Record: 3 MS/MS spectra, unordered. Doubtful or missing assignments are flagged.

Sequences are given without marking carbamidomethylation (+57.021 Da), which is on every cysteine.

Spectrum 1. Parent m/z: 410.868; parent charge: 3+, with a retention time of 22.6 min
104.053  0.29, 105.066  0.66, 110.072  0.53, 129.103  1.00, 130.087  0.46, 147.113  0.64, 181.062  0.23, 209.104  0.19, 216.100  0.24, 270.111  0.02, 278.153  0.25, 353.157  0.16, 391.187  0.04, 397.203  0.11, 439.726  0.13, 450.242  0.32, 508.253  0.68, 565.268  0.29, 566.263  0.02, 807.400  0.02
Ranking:
1) SQHANKDTAMK, probability 99%
Peaks accounted for:
imm(M): 104.053
imm(H): 110.072
y1-H2O: 129.103
y1-NH3: 130.087
y1: 147.113
int(HA): 209.104
b2: 216.100
y2: 278.153
b3: 353.157
b7^2: 391.187
y8^2: 439.726
y4: 450.242
y9^2: 508.253
y5: 565.268
y7: 807.400

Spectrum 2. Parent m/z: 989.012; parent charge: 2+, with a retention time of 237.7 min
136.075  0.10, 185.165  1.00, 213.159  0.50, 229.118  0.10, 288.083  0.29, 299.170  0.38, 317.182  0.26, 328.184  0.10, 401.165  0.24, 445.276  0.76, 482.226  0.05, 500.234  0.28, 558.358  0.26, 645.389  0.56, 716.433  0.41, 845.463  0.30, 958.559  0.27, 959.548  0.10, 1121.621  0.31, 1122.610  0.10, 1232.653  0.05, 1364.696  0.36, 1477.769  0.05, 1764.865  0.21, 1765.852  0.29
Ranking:
1) VLDGDLDQYLEASLKQGL, probability 50%
2) VLDGDIDQYLEASLKQGL, probability 50%
I/L variants: identical fragment masses.
Peaks accounted for (first sequence):
imm(Y): 136.075
a2: 185.165
b2: 213.159
int(LD): 229.118
int(DGD): 288.083
y3-H2O: 299.170
y3: 317.182
b3: 328.184
int(LDGD): 401.165
y4: 445.276
b5-H2O: 482.226
b5: 500.234
y5: 558.358
y6: 645.389
y7: 716.433
y8: 845.463
y9: 958.559
y10: 1121.621
y11-NH3: 1232.653
y12: 1364.696
y13: 1477.769
y16: 1764.865

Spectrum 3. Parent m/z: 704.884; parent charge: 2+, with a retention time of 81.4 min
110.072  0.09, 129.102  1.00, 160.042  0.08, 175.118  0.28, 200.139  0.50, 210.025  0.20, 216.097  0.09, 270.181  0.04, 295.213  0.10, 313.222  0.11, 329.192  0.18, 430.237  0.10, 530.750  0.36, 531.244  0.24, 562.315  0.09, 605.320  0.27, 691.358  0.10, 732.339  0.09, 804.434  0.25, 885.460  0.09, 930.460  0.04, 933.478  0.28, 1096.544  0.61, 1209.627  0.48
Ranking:
1) AKLYELEMQKR, probability 99%
Peaks accounted for:
y1: 175.118
b2: 200.139
b3-H2O: 295.213
b3: 313.222
y4: 562.315
b5: 605.320
y5: 691.358
y6: 804.434
y7: 933.478
y8: 1096.544
y9: 1209.627

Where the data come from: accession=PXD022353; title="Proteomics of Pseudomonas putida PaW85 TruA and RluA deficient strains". Organism: Pseudomonas putida KT2440. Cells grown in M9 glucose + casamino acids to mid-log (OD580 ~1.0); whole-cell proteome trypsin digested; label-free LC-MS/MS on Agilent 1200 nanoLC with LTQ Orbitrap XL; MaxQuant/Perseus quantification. Digestion protease: trypsin. Spectrometer: LTQ Orbitrap XL.